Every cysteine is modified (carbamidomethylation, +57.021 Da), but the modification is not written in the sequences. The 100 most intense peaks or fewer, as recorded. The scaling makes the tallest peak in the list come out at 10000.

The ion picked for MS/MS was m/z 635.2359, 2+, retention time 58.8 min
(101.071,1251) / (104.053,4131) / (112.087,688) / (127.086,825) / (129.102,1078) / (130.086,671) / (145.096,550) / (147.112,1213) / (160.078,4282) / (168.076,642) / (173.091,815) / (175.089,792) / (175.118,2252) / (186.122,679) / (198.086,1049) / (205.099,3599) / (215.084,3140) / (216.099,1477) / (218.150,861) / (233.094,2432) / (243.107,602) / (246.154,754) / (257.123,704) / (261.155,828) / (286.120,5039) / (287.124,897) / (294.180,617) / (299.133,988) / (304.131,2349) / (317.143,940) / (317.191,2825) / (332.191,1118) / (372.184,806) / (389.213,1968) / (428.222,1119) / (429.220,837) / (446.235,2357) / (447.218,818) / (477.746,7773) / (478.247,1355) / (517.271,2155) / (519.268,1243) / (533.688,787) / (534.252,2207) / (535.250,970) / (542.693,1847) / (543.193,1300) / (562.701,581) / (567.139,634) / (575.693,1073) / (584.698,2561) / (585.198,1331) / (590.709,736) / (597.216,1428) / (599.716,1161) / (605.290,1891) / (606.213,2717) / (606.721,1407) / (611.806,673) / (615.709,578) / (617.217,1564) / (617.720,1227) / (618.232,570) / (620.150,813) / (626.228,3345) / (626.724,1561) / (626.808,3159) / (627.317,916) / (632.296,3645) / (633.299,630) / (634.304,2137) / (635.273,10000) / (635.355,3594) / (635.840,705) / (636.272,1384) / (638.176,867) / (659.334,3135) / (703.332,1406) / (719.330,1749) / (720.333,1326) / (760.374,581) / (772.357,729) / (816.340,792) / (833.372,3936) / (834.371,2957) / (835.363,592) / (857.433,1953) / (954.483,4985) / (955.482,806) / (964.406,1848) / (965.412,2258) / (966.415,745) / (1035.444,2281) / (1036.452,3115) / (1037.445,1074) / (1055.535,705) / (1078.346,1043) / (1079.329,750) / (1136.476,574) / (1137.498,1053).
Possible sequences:
1) QGAAADADAEAAR and an iron(III) ion in place of three protons (+52.911 Da), position not fixed by the fragments (0.90)
Ions assigned: 101.071: a1; 112.087: Imm-R-NH3; 168.076: b2-H2O; 175.118: y1; 246.154: y2; 257.123: b3; 317.191: y3; 428.222: y4-H2O; 446.235: y4; 517.271: y5; 533.688: y11-H2O(2+); 542.693: y11(2+); 543.193: y11(2+) M+1; 567.139: b6; 626.228: p-H2O(2+); 626.724: p-H2O(2+) M+1; 632.296: y6; 633.299: y6 M+1; 638.176: b7; 703.332: y7

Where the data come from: Digestion enzyme: trypsin. Fragment spectra were generated by HCD and measured on Q Exactive.